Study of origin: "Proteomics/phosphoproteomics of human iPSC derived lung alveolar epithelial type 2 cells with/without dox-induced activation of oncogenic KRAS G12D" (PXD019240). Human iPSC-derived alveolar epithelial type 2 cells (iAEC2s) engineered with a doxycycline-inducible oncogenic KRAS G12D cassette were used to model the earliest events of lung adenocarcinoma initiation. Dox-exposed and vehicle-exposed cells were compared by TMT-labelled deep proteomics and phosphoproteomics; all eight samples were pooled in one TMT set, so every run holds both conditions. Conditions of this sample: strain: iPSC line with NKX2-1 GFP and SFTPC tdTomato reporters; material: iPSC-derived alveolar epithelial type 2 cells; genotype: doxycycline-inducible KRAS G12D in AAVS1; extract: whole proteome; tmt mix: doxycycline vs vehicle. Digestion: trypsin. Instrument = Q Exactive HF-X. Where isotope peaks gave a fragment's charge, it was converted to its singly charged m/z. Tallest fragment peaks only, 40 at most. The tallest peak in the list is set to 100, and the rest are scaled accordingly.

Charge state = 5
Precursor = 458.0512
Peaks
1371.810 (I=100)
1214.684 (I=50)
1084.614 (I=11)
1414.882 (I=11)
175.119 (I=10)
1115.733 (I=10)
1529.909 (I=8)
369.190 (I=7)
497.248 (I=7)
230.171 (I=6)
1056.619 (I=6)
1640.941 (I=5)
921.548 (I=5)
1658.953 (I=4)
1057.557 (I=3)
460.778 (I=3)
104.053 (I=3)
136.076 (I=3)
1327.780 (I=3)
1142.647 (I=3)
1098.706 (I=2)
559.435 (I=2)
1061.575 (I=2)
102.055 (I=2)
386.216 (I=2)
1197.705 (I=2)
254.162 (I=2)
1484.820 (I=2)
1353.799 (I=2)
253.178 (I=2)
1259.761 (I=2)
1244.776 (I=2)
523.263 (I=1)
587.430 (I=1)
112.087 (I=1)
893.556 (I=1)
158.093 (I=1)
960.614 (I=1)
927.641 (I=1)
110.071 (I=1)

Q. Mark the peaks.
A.
y1 +R 175.119
y5 1115.733
y6 +E 1244.776
y8 +GL 1414.882
y9 +D 1529.909
y10 +E 1658.953
b2 +RP 254.162
b3 +D 369.190
b4 +Q 497.248
y1-NH3 158.093
y5-NH3 1098.706
y10-H2O 1640.941
imm E 102.055
imm M 104.053
imm R-NH3 112.087
intact tag 230.171

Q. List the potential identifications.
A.
  RPDQMEDGLEPEK[TMT6plex]K[TMT6plex]R (0.99)

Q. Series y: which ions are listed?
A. y1, y5, y6, y8, y9 and y10.

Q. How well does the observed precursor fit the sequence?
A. From the calculated m/z, 458.0513, an error of -0.3 ppm follows.

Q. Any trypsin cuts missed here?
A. 2 left uncut: after K13 and K14.